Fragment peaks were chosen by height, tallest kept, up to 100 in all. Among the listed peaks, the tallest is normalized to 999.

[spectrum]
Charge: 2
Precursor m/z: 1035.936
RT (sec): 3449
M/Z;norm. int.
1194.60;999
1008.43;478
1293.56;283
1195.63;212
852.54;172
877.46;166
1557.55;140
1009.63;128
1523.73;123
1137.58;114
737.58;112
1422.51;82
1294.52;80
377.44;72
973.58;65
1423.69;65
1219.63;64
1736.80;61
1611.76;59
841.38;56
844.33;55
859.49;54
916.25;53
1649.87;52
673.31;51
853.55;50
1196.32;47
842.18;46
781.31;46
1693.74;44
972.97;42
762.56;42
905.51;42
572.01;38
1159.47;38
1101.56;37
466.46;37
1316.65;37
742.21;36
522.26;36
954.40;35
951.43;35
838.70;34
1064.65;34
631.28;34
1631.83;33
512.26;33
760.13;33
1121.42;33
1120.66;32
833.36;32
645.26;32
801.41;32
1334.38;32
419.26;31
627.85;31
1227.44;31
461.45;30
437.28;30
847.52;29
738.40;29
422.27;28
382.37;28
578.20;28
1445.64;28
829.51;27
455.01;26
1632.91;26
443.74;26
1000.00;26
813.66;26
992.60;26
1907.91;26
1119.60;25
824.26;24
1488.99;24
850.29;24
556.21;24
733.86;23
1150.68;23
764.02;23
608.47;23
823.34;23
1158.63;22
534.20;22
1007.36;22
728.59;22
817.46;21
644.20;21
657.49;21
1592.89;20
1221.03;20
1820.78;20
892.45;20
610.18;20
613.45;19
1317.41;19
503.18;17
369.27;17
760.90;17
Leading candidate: DEDTSTEVGEGVDEWSTSK
Match probability: 99%
Mods: none; Monoisotopic mass: 2069.8549 Da; Share of listed intensity explained: 58%; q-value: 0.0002; Species: Gallus gallus; Measured neutral mass: 2069.857 Da; Order not fixed by the main ion series: D1-S5, T17-K19
What each peak is: y4+ = 422.27; y5+ = 608.47; y6+ = 737.58; y7+ = 852.54; y8+ = 951.43; y9+ = 1008.43; y10+ = 1137.58; y11+ = 1194.60; y12+ = 1293.56; y13+ = 1422.51; y14+ = 1523.73; b8+ = 877.46; b12+ = 1219.63; b15+ = 1649.87; b16+ = 1736.80; y10-H2O+ = 1119.60; y15-H2O+ = 1592.89; b6-H2O+ = 631.28; b8-H2O+ = 859.49; b13-H2O+ = 1316.65; b14-H2O+ = 1445.64; b15-H2O+ = 1631.83; y6+ iso1 = 738.40; y7+ iso1 = 853.55; y11+ iso1 = 1195.63; y12+ iso1 = 1294.52; y13+ iso1 = 1423.69; b15-H2O+ iso1 = 1632.91

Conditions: The origin of the sample is Gallus gallus. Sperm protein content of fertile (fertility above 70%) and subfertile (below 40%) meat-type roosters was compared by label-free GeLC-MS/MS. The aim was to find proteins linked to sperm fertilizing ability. Experimental condition: material: spermatozoa. The enzyme used for digestion was trypsin. Which instrument? LTQ Orbitrap Velos. The fragment scans are low resolution (about ±0.5 m/z).